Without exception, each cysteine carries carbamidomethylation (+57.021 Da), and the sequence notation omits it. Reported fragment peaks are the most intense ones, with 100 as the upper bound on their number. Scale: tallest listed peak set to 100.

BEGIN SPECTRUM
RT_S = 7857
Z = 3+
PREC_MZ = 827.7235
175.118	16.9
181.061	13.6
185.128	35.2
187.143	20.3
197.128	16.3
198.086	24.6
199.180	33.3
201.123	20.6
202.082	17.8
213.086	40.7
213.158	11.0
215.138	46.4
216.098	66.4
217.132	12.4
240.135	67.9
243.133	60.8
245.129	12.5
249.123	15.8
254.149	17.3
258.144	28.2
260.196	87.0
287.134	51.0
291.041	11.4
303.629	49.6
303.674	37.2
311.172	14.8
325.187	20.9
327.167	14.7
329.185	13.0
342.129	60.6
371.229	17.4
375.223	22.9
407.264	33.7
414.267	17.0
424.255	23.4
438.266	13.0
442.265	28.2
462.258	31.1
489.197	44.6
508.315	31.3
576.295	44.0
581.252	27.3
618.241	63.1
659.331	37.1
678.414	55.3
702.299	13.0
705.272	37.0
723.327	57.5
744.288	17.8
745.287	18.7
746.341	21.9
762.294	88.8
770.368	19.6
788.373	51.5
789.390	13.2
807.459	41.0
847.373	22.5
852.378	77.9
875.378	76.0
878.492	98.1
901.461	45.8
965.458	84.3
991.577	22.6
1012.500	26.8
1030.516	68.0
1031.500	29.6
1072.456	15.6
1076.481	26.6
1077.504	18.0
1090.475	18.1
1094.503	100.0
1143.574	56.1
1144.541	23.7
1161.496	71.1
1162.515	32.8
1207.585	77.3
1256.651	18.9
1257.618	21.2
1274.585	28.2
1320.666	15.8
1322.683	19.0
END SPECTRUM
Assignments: 1094.503 -> y9, 762.294 -> b7, 260.196 -> y2, 965.458 -> y8, 852.378 -> y7, 1207.585 -> y10, 875.378 -> b8, 1161.496 -> b11, 240.135 -> internal-SGI-H2O, 216.098 -> internal-SQ, 618.241 -> b5, 243.133 -> internal-LE, 342.129 -> b3, 723.327 -> y6, 788.373 -> y7-CH4SO, 287.134 -> internal-SQA, 215.138 -> internal-LE-CO, 901.461 -> y8-CH4SO, 489.197 -> b4, 576.295 -> y5, 213.086 -> b2, 659.331 -> y6-CH4SO, 705.272 -> b6, 185.128 -> internal-AL, 462.258 -> y4, 258.144 -> internal-SGI, 1274.585 -> b12, 1076.481 -> y9-H2O, 198.086 -> internal-SQ-H2O, 375.223 -> y3, 201.123 -> internal-IS, 1090.475 -> b10, 744.288 -> b7-H2O, 202.082 -> internal-NS, 1320.666 -> y11, 1072.456 -> b10-H2O
Hits:
1. PDEFESGISQALLELEM(+15.99)NSDLK (99%)
Calculated mass: 2480.1629 Da
Backbone bonds with an ion: 18 of 21
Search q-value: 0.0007
From protein: Small ribosomal subunit protein eS7 (RPS7, P62081)
Position in protein: 16-37
Precursor neutral mass: 2480.149 Da
Order not shown by the fragments: P1-D2, S9-Q10, L21-K22

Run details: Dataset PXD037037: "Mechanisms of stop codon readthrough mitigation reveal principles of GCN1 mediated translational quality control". Species listed for the study: Caenorhabditis elegans and Homo sapiens. The enzyme used for digestion was trypsin. For these measurements the instrument was Q Exactive HF and fragmentation was done by HCD.